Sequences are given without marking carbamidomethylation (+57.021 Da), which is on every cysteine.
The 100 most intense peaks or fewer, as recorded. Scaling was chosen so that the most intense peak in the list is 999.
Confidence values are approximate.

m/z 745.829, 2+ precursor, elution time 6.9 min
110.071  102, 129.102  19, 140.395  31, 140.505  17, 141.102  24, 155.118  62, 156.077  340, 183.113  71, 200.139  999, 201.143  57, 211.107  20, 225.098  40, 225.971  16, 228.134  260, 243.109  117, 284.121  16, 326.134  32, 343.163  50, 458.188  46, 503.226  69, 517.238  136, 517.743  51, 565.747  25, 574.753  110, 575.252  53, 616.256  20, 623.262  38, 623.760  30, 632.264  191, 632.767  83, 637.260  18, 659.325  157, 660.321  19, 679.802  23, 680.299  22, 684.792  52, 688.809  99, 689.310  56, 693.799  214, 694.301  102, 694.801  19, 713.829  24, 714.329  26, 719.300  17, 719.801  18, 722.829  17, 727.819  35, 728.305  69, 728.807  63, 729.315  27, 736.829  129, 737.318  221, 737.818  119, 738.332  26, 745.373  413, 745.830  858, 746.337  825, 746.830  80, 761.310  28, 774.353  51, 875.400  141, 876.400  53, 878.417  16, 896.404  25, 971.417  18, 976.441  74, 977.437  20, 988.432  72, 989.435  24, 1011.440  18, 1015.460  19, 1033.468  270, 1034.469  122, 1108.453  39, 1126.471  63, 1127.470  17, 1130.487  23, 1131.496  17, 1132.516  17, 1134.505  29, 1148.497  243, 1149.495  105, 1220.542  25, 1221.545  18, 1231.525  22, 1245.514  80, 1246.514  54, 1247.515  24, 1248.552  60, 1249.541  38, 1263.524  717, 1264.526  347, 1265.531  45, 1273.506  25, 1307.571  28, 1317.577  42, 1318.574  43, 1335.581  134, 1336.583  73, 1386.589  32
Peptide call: NIDDGTTDRPYSH
Confidence: very strong
Alternative assignments: none in contention
Modified residues: none
Backbone bonds with an ion: 11 of 12
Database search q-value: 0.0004
Protein match: Large ribosomal subunit protein eL27 (F2P81_015265, A0A6A4SKB8)
Protein's organism: Scophthalmus maximus
Specificity: one end was not made by the enzyme
Ion assignments:
* 156.077 = y1
* 243.109 = y2
* 503.226 = y4
* 659.325 = y5
* 774.353 = y6
* 875.400 = y7
* 976.441 = y8
* 1033.468 = y9
* 517.238 = y9^2
* 1148.497 = y10
* 574.753 = y10^2
* 1263.524 = y11
* 632.264 = y11^2
* 688.809 = y12^2
* 228.134 = b2
* 343.163 = b3
* 458.188 = b4
* 616.256 = b6
* 988.432 = b9
* 1248.552 = b11
* 1335.581 = b12
* 225.098 = y2-H2O
* 1015.460 = y9-H2O
* 1130.487 = y10-H2O
* 565.747 = y10-H2O^2
* 1245.514 = y11-H2O
* 623.262 = y11-H2O^2
* 679.802 = y12-H2O^2
* 211.107 = b2-NH3
* 326.134 = b3-NH3
* 1231.525 = b11-NH3
* 1317.577 = b12-H2O
* 200.139 = a2
* 736.829 = parent-H2O^2
* 737.318 = parent-NH3^2
* 745.830 = parent^2
* 110.071 = immonium H
* 201.143 = a2 iso1
* 517.743 = y9^2 iso1
* 575.252 = y10^2 iso1
* 623.760 = y11-H2O^2 iso1
* 632.767 = y11^2 iso1
* 680.299 = y12-H2O^2 iso1
* 689.310 = y12^2 iso1
* 737.818 = parent-NH3^2 iso1
* 746.337 = parent^2 iso1
* 876.400 = y7 iso1
* 977.437 = y8 iso1
* 989.435 = b9 iso1
* 1034.469 = y9 iso1
* 1131.496 = y10-H2O iso1
* 1149.495 = y10 iso1
* 1246.514 = y11-H2O iso1
* 1247.515 = y11-H2O iso2
* 1264.526 = y11 iso1
* 1265.531 = y11 iso2
* 1318.574 = b12-H2O iso1
* 1336.583 = b12 iso1

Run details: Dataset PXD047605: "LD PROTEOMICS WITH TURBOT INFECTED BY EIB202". Biological source: Scophthalmus maximus. Recorded for this sample: material: liver lipid droplets; time: 48 hours post-injection; treatment: PBS injection (control). The peptides result from digestion with trypsin. The instrument was Q Exactive HF, and the fragmentation method was HCD.